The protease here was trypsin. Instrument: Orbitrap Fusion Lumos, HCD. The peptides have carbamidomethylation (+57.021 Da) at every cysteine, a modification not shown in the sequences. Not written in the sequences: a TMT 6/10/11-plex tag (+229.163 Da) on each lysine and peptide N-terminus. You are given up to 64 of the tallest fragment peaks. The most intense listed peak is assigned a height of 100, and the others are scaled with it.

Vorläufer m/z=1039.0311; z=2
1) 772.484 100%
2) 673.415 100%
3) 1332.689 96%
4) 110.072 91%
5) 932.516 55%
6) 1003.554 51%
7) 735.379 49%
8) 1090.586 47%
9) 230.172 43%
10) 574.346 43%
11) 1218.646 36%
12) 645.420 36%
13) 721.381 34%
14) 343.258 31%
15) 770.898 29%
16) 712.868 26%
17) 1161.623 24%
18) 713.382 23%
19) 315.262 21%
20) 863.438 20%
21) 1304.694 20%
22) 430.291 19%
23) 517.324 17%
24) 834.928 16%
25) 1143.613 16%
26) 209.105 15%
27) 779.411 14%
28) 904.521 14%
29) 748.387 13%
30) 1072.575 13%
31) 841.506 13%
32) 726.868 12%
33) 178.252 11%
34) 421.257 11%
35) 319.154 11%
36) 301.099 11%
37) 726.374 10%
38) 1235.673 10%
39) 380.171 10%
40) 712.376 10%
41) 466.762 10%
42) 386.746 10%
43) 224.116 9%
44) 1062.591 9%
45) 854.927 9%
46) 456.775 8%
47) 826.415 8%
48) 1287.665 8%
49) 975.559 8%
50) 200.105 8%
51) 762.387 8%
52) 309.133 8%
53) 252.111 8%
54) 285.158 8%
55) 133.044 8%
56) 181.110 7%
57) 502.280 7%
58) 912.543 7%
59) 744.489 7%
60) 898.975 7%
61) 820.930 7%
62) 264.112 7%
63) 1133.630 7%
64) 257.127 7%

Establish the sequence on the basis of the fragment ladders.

Precursor record: m/z 1039.0311 | charge 2+ | neutral mass 2076.048 Da.

The b series goes from the N-terminus, and its starting value is a proton (1.007):
b1 343.258: +342.251 = L/I with the terminal +229.16
b2 430.291: +87.033 = S
b3 517.324: +87.033 = S
b4 574.346: +57.022 = G
b5 673.415: +99.069 = V
b6 772.484: +99.069 = V
b7 932.516: +160.032 = C(+57.02)
b8 1003.554: +71.038 = A
b9 1090.586: +87.032 = S
b10 1161.623: +71.037 = A
b11 1218.646: +57.023 = G
b12 1332.689: +114.043 = N
The gap from the last b ion to the whole peptide (MH+, less water) is 726.36, which corresponds to an unassigned stretch

So far the sequence reads LSSGVVCASAGN<gap 726.36>, with masses in place of the unread parts. L is written for L/I.

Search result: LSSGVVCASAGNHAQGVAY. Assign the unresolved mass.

HAQGVAY accounts for the 726.36 gap (calc. 726.345).
The whole peptide comes to 2076.026 Da, against 2076.048 measured.

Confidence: very high, 99%
Assignments: 110.07: immonium H; 133.04: immonium C(cam); 181.11: HA-CO internal; 200.11: AQ internal; 209.11: HA internal; 224.12: NH-CO internal; 230.17: intact tag; 252.11: NH internal; 257.13: AQG internal; 285.16: QGV internal; 309.13: GNH internal; 315.26: a1+; 343.26: b1+; 380.17: AGNH internal; 430.29: b2+; 517.32: b3+; 574.35: b4+; 645.42: a5+; 673.42: b5+; 726.37: b13-H2O++; 726.87: b13-NH3++; 735.38: b13++; 744.49: a6+; 762.39: b14-NH3++; 770.90: b14++; 772.48: b6+; 826.42: b15-NH3++; 834.93: b15++; 854.93: b16-NH3++; 863.44: b16++; 904.52: a7+; 932.52: b7+; 975.56: a8+; 1003.55: b8+; 1062.59: a9+; 1072.58: b9-H2O+; 1090.59: b9+; 1133.63: a10+; 1143.61: b10-H2O+; 1161.62: b10+; 1218.65: b11+; 1304.69: a12+; 1332.69: b12+